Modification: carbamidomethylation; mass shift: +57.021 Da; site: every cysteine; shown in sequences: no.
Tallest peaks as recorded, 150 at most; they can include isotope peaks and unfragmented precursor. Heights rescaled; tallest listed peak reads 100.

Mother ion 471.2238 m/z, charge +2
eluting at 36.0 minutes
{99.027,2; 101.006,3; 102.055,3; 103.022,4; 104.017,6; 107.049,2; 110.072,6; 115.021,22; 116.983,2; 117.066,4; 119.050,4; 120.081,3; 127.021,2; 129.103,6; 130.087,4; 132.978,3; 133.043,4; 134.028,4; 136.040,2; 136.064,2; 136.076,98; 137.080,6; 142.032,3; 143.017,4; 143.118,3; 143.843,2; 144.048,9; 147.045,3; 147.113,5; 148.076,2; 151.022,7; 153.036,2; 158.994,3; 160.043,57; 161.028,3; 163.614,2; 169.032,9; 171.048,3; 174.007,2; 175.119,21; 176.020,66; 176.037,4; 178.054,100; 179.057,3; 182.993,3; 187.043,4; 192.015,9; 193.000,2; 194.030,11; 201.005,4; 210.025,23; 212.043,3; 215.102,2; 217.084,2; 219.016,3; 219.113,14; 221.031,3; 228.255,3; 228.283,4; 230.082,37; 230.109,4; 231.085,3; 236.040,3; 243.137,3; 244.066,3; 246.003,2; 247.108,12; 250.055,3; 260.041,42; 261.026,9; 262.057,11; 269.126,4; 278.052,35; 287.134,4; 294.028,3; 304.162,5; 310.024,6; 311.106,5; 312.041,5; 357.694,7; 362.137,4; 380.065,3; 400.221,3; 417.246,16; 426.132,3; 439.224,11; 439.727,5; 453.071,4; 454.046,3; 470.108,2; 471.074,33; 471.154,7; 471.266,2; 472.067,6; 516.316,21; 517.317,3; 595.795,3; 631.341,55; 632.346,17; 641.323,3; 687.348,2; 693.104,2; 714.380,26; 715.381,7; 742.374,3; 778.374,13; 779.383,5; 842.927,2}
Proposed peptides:
  YM(ox)DVIER [99%]
Modifications: oxidation on M2
Formula: C40H64N10O14S
Cleavages seen: 6 of 6
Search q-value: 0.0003
Measured neutral mass: 940.433 Da
Peak annotations:
102.055  immonium E
136.076  immonium Y
137.080  immonium Y isotope
175.119  y1
247.108  b2-CH4SO
287.134  y2-NH3
304.162  y2
311.106  b2
362.137  b3-CH4SO
400.221  y3-NH3
417.246  y3
426.132  b3
439.224  precursor-CH4SO++
439.727  precursor-CH4SO++ isotope
516.316  y4
517.317  y4 isotope
631.341  y5
632.346  y5 isotope
714.380  y6-CH4SO
715.381  y6-CH4SO isotope
778.374  y6
779.383  y6 isotope

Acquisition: Species sampled: Temnothorax nylanderi. Haemolymph in ammonium bicarbonate, reduced (DTT), alkylated (iodoacetamide), LysC/trypsin digested, C18 StageTip; nanoLC 50 cm C18, 90 min gradient, Orbitrap Exploris 480 Top20 DDA with HCD. Digestion enzyme: trypsin. The peptide ions were fragmented by HCD.